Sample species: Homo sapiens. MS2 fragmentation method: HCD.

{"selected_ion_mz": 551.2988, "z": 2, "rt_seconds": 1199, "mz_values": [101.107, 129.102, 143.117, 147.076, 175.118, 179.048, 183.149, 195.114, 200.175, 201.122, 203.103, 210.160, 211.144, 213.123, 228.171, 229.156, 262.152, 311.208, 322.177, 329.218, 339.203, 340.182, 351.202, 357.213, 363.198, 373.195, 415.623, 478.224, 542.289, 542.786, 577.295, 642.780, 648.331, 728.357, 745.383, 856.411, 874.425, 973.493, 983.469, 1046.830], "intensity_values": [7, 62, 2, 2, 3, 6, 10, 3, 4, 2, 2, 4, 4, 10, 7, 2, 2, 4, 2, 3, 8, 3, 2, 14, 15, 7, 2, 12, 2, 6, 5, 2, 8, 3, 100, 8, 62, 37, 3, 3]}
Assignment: KVEPAVDTSR (0.99)
PTMs: none; Formula: C46H80N14O17; Calculated monoisotopic mass: 1100.5826 Da; Bonds covered: 9 of 9; Source protein: Filamin-B (FLNB, O75369); Neutral mass: 1100.583 Da; Order not shown by the fragments: none
Fragment annotation: 745.383 y7+ | 874.425 y8+ | 973.493 y9+ | 363.198 y3+ | 357.213 b3+ | 478.224 y4+ | 339.203 b3-H2O+ | 648.331 y6+ | 856.411 y8-H2O+ | 373.195 y7++ | 101.107 a1+ | 228.171 b2+ | 542.786 p-NH3++ | 577.295 y5+ | 211.144 b2-NH3+ | 210.160 b2-H2O+ | 200.175 a2+ | 175.118 y1+ | 329.218 a3+ | 728.357 y7-NH3+ | 542.289 p-H2O++ | 262.152 y2+